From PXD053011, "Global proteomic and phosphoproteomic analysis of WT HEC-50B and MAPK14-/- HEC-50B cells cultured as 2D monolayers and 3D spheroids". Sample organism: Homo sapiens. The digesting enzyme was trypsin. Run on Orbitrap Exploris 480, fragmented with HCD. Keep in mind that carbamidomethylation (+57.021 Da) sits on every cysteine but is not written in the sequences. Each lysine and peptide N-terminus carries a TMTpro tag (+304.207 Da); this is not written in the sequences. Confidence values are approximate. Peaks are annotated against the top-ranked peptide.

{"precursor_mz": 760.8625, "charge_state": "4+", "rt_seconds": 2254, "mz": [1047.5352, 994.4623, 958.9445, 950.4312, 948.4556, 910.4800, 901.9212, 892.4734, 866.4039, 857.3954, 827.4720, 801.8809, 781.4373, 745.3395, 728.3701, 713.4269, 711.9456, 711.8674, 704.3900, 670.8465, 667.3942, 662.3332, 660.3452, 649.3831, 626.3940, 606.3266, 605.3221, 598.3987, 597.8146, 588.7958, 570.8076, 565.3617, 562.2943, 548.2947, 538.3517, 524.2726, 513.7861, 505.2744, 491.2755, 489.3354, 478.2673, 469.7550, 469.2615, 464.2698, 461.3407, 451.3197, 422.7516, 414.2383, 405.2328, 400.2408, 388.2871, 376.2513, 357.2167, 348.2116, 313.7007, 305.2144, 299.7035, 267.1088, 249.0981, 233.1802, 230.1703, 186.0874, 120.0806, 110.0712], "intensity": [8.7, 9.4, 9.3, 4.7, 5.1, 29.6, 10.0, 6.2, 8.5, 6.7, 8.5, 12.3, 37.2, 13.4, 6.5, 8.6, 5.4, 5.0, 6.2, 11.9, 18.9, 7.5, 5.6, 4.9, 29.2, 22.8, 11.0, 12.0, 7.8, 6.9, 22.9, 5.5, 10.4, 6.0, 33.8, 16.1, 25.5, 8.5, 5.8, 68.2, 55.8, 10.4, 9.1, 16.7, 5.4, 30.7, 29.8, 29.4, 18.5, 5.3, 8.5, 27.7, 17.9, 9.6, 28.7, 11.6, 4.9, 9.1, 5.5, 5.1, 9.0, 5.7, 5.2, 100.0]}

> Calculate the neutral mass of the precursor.
That works out to 3039.421 Da: (m/z − 1.00728) × 4.

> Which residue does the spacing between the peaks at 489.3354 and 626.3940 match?
Measured gap 137.0586 versus residue mass 137.0589: a match to histidine (H).

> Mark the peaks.
y1 +K = 451.3197, y2 +S = 538.3517, y3 +E = 667.3942, y4 +N = 781.4373, y5 +E = 910.4800, y6 +H = 1047.5352, y6++ = 524.2726, y7++ +E = 588.7958, b1 +A = 376.2513, b2 +L = 489.3354, b3 +H = 626.3940, b3++ = 313.7007, b4 +S = 713.4269, b4++ = 357.2167, b5 +N = 827.4720, b5++ = 414.2383, b6++ +Q = 478.2673, b7++ +A = 513.7861, b8++ +N = 570.8076, b9++ +A = 606.3266, b10++ +E = 670.8465, y3-H2O = 649.3831, y5-H2O = 892.4734, y10-H3PO4++ = 745.3395, y11-H3PO4++ = 801.8809, y13-H3PO4++ = 901.9212, y14-H3PO4++ = 958.9445, y15-H3PO4++ = 994.4623, b4-H2O++ = 348.2116, b5-H2O++ = 405.2328, b6-H2O++ = 469.2615, b6-NH3++ = 469.7550, b7-NH3++ = 505.2744, b8-NH3++ = 562.2943, b9-NH3++ = 597.8146, b10-NH3++ = 662.3332, b13-H2O++ = 866.4039, b15-H3PO4++ = 948.4556, a2 = 461.3407, a3 = 598.3987, internal AN = 186.0874, internal EH-H2O = 249.0981, internal EH = 267.1088, Imm-H = 110.0712, whole tag = 305.2144

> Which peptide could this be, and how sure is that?
- ALHSNQANAELT(ph)DDEHENESK, high, 99%

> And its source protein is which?
Centrosomal protein of 162 kDa (CEP162, Q5TB80), residues 165 to 185.

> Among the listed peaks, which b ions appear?
b1, b2, b3, b4, b5, b6, b7, b8, b9 and b10.